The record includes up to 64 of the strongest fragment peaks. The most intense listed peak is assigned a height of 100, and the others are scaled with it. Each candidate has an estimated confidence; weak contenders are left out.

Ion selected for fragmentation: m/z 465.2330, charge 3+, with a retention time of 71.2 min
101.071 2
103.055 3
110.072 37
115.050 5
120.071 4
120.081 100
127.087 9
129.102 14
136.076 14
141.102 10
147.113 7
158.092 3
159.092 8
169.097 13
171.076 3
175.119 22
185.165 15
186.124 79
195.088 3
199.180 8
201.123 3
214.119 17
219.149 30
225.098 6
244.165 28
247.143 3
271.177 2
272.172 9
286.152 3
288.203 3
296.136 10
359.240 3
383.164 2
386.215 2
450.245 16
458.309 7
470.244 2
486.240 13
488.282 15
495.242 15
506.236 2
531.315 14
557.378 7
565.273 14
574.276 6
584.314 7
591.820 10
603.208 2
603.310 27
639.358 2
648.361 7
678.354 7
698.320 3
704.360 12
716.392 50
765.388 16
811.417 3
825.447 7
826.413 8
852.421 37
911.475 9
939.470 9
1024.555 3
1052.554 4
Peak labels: 175.119 is y1 +R; 450.245 is y3 +FQ; 565.273 is y4 +D; 678.354 is y5 +L; 765.388 is y6 +S; 852.421 is y7 +S; 495.242 is y8^2 +H; 574.276 is y10^2 +TG; 247.143 is b2 +FV; 158.092 is y1-NH3; 286.152 is y2-NH3; 486.240 is y8-H2O^2; 698.320 is b7-H2O; 811.417 is b8-H2O; 219.149 is a2; 195.088 is internal GH; 201.123 is internal VT; 225.098 is internal HS; 296.136 is internal TGH; 383.164 is internal TGHS; 101.071 is imm. Q; 110.072 is imm. H; 120.081 is imm. F
Sequences that fit:
#1 FVTGHSSLDFQR - 99%
Modifications: none | Molecular formula: C62H92N18O19 | Calculated monoisotopic mass: 1392.6786 Da | Bond coverage: 8 of 11 | Precursor neutral mass: 1392.677 Da

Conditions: Digest: trypsin. MS used: Q Exactive.